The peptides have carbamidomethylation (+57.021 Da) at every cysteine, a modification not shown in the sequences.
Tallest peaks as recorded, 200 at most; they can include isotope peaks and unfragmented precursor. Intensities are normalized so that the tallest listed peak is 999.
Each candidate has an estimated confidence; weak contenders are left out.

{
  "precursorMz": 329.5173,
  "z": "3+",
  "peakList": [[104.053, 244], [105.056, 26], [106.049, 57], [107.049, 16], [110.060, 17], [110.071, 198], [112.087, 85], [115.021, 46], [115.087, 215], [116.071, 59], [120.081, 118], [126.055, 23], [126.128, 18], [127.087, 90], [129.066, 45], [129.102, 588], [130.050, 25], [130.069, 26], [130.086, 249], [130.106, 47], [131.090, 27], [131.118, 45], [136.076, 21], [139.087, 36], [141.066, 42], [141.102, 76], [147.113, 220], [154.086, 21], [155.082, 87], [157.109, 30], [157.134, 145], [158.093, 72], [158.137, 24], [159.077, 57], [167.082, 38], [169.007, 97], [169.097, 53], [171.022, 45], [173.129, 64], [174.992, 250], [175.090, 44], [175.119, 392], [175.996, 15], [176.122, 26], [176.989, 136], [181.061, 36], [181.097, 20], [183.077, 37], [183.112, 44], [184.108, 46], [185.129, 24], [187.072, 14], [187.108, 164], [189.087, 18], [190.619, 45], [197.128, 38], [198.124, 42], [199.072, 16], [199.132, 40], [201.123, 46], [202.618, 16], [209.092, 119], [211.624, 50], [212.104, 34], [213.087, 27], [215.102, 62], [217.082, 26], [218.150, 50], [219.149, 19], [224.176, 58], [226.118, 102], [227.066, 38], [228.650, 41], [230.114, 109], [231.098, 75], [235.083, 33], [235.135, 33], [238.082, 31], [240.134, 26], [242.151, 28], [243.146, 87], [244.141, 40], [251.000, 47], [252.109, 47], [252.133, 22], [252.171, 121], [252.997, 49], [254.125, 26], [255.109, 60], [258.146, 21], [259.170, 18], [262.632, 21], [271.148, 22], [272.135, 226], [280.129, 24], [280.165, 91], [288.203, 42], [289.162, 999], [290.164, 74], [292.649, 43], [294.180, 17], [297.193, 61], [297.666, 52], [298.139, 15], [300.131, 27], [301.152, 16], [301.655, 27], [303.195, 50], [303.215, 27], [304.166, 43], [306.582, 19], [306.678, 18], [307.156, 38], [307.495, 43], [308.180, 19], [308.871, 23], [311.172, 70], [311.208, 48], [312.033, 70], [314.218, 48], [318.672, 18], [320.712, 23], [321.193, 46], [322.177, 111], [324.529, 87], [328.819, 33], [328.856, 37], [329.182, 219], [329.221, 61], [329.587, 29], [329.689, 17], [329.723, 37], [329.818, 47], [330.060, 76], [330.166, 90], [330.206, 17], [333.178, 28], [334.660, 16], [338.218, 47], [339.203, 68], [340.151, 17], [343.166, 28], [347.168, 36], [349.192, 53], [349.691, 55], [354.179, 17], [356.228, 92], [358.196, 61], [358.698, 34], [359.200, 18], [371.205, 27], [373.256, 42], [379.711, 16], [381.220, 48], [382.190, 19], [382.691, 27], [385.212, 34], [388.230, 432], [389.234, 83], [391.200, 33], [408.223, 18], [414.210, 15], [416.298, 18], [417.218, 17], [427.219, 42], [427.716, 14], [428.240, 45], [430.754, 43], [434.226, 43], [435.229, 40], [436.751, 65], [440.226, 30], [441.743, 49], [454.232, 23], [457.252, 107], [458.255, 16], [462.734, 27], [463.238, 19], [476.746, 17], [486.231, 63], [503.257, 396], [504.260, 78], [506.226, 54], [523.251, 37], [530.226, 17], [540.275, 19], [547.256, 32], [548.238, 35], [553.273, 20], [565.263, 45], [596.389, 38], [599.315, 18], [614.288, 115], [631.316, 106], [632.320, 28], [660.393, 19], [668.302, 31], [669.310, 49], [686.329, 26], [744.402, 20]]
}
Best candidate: NKLQN(deam)VNR (99%)
PTMs: deamidation on N5
Molecular formula: C40H71N15O14
Theoretical neutral mass: 985.5305 Da
Bond coverage: 7 of 7
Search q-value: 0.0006
Species: Homo sapiens
Neutral mass: 985.530 Da
Order not shown by the fragments: none
Fragment ions: 112.087 = immonium R-NH3 | 157.109 = y1-H2O | 158.093 = y1-NH3 | 175.119 = y1 | 176.122 = y1 M+1 | 226.118 = b2-NH3 | 243.146 = b2 | 252.133 = y4^2 | 272.135 = y2-NH3 | 289.162 = y2 | 290.164 = y2 M+1 | 338.218 = b3-H2O | 339.203 = b3-NH3 | 349.691 = b6^2 | 356.228 = b3 | 371.205 = y3-NH3 | 388.230 = y3 | 389.234 = y3 M+1 | 428.240 = y7-NH3^2 | 436.751 = y7^2 | 486.231 = y4-NH3 | 503.257 = y4 | 504.260 = y4 M+1 | 599.315 = b5 | 614.288 = y5-NH3 | 631.316 = y5 | 632.320 = y5 M+1 | 744.402 = y6

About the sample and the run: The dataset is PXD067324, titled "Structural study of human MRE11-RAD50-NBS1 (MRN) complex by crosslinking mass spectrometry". In terms of species, the sample is from Homo sapiens. Crosslinking mass spectrometry of purified recombinant human MRE11-RAD50-NBS1 (MRN) complex bound to DNA in the presence of ATM, to support cryo-EM structural models of DNA end sensing. One crosslinked gel sample was injected twice with two stepped collision energy settings. Sample conditions: material: purified recombinant MRN complex with ATM and DNA; strain: Expi293F (expression host); treatment: BS3 crosslinking with 80 bp dsDNA, ATP and ATM; extract: in-gel trypsin digest. Digestion was done with trypsin. The peptides were measured on Orbitrap Exploris 480. Fragment m/z values are singly charged equivalents where a charge could be assigned, and as recorded otherwise.